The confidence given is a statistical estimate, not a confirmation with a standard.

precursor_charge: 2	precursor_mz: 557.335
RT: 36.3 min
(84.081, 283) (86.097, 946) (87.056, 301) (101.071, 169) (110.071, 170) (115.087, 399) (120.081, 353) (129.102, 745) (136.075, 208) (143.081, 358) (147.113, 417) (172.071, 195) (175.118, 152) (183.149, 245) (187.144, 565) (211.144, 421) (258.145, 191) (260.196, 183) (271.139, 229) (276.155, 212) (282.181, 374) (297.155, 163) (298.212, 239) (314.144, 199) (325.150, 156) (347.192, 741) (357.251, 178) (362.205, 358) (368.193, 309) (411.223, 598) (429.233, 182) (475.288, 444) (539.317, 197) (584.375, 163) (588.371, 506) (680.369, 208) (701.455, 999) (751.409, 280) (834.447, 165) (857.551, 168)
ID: AANGVIIINTK - 0.99
Modified residues: none
Calculated mass: 1112.6554 Da
Backbone bonds with an ion: 8 of 10
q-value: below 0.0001
Stretches of unproven order: N9-T10
Explained peaks: 84.081 [K-NH3 immonium], 86.097 [L/I immonium], 87.056 [N immonium], 115.087 [a2+], 129.102 [y1-H2O+], 143.081 [b2+], 147.113 [y1+], 271.139 [int. NGV], 314.144 [b4+], 362.205 [y3+], 475.288 [y4+], 588.371 [y5+], 701.455 [y6+], 857.551 [y8+]

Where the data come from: The sample under study is from Maribacter sp. MAR_2009_72. Recorded for this sample: strain: MAR_2009_72 (DSM 29384); material: cells; medium: HaHa_100V with 0.3 g/L casamino acids; treatment: galactose; dose: 2 g/L; time: harvest at OD600 0.25. The enzyme used for digestion was trypsin. The spectra come from Q Exactive HF, and fragmentation was by HCD.